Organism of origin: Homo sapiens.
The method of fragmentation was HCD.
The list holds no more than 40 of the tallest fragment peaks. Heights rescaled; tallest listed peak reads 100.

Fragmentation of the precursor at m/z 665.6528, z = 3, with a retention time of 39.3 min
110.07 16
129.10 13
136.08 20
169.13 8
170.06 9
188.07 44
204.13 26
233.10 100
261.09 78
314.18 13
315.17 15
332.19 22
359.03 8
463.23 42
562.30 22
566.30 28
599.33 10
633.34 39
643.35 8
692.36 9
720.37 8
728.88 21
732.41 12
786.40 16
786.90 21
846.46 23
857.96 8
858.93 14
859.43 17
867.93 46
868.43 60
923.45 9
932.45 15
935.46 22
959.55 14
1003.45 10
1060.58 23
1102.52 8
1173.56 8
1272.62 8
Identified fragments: y2 +GK at 204.13, y3 +Q at 332.19, y4 +M at 463.23, y5 +V at 562.30, y6 +A at 633.34, y7 +V at 732.41, y8 +N at 846.46, y9 +L at 959.55, y10 +T at 1060.58, y11^2 +H at 599.33, y14^2 +TAS at 728.88, y15^2 +D at 786.40, y16^2 +Y at 867.93, y17^2 +E at 932.45, b2 +ME at 261.09, y1-18 at 129.10, y3-18 at 314.18, y3-17 at 315.17, y14-17^2 at 720.37, y16-18^2 at 858.93, y16-17^2 at 859.43, y17-18^2 at 923.45, a2 at 233.10, Imm-H at 110.07, Imm-Y at 136.08, y16^2 13C at 868.43
ID: MEYDTASHTLNVAVMQGK
Confidence: 99%
Modifications: none; Theoretical neutral mass: 1993.9237 Da; Precursor mass error: +6.4 ppm; Source protein: Synaptotagmin-12 (SYT12, Q8IV01); Location: 160-177; Organism: Homo sapiens; Order not fixed by the main ion series: T5-S7, G17-K18